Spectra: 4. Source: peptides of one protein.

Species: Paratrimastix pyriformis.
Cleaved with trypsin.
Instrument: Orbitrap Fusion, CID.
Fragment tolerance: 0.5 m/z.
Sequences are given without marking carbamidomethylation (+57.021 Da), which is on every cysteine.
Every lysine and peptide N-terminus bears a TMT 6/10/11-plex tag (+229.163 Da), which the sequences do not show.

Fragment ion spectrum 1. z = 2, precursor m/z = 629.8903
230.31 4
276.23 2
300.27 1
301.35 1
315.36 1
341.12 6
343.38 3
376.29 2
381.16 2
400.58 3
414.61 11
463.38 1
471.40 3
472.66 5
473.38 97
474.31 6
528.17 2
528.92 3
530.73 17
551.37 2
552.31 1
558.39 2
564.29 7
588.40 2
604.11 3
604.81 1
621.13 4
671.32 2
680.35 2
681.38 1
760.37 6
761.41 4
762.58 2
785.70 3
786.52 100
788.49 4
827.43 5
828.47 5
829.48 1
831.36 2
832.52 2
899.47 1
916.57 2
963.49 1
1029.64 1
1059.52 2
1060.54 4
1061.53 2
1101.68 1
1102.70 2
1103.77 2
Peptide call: LQSLDPK (confident, 98%)
Peaks accounted for: 343.38 b1+, 376.29 y1+, 471.40 b2+, 473.38 y2+, 474.31 y2+ 13C, 558.39 b3+, 588.40 y3+, 621.13 precursor-H2O++, 671.32 b4+, 786.52 b5+, 788.49 y5+, 916.57 y6+

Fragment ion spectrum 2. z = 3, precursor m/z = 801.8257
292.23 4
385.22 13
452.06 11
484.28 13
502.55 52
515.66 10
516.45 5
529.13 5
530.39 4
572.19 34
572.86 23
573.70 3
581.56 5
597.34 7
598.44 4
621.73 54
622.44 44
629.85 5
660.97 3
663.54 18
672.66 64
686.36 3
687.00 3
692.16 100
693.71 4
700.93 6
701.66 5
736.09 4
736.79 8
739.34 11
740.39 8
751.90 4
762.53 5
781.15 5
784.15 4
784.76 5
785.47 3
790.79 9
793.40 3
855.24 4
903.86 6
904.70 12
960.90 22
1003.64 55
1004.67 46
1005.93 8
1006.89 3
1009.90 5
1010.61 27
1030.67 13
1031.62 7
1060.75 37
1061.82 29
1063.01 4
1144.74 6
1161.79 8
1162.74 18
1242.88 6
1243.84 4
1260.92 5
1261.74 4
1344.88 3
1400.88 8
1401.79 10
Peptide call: GELPLYQIVTGPPLVIVPLR (confident, 99%)
Peaks accounted for: 385.22 y3+, 452.06 b6++, 484.28 y4+, 502.55 y9++, 529.13 b3+, 581.56 y11++, 597.34 y5+, 663.54 b10-H2O++, 672.66 b10++, 692.16 b11-H2O++, 700.93 b11++, 739.34 b5+, 960.90 b16++, 1003.64 y9+, 1010.61 b17++, 1030.67 b7+, 1031.62 b7+ 13C, 1060.75 y10+, 1061.82 y10+ 13C, 1161.79 y11+, 1260.92 y12+, 1261.74 y12+ 13C, 1400.88 b11+

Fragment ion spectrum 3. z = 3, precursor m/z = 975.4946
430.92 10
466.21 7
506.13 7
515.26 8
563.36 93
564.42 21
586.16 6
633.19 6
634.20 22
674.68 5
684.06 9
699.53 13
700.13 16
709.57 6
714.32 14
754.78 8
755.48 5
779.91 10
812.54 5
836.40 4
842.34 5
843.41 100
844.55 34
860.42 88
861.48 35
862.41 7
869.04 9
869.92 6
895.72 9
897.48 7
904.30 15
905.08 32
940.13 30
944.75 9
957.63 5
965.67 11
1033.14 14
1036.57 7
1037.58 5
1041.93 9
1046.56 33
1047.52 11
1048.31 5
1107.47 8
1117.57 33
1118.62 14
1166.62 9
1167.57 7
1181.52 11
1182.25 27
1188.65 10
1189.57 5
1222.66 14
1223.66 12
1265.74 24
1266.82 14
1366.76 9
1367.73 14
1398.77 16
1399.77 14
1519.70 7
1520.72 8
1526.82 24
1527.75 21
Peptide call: DGIAQEPPEVTCPLAAADPEAPPPPR (confident, 99%)
Peaks accounted for: 430.92 y8++, 466.21 y4+, 515.26 b3+, 563.36 y5+, 564.42 y5+ 13C, 684.06 b11++, 700.13 y14++, 714.32 b5+, 779.91 y15++, 812.54 b13++, 843.41 b6+, 844.55 b6+ 13C, 860.42 y8+, 861.48 y8+ 13C, 869.04 b14++, 895.72 b15-H2O++, 904.30 b15++, 940.13 b16++, 944.75 y18++, 957.63 y9-H2O+, 1033.14 b18++, 1037.58 b8+, 1041.93 y20++, 1046.56 y10+, 1047.52 y10+ 13C, 1117.57 y11+, 1118.62 y11+ 13C, 1166.62 b9+, 1167.57 b9+ 13C, 1181.52 b21++, 1188.65 y12+, 1189.57 y12+ 13C, 1265.74 b10+, 1266.82 b10+ 13C, 1366.76 b11+ or b25-H2O++, 1398.77 y14+, 1399.77 y14+ 13C, 1526.82 b12+, 1527.75 b12+ 13C

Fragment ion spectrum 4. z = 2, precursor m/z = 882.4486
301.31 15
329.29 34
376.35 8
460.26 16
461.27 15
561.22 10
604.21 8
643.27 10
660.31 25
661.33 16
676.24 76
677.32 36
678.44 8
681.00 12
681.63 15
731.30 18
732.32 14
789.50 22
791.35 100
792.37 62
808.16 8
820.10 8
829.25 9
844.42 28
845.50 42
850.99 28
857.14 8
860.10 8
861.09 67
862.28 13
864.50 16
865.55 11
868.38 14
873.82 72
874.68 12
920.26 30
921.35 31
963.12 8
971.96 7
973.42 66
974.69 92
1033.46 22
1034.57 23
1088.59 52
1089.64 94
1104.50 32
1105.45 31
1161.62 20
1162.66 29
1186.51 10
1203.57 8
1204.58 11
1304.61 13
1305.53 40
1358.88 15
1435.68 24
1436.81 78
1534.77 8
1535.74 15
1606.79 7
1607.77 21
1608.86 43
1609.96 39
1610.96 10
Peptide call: VMTDDELAGPVTMR (confident, 99%)
Peaks accounted for: 301.31 a1+, 329.29 b1+, 460.26 b2+, 561.22 b3+, 643.27 y6-NH3+, 660.31 y6+, 676.24 b4+, 677.32 b4+ 13C, 731.30 y7+, 791.35 b5+, 792.37 b5+ 13C, 844.42 y8+, 873.82 precursor-H2O++, 920.26 b6+, 973.42 y9+, 1033.46 b7+, 1088.59 y10+, 1104.50 b8+, 1161.62 b9+, 1186.51 y11-NH3+, 1203.57 y11+, 1304.61 y12+, 1435.68 y13+

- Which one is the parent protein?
  Protein kinase domain-containing protein (PAPYR_9454, A0ABQ8U8A8).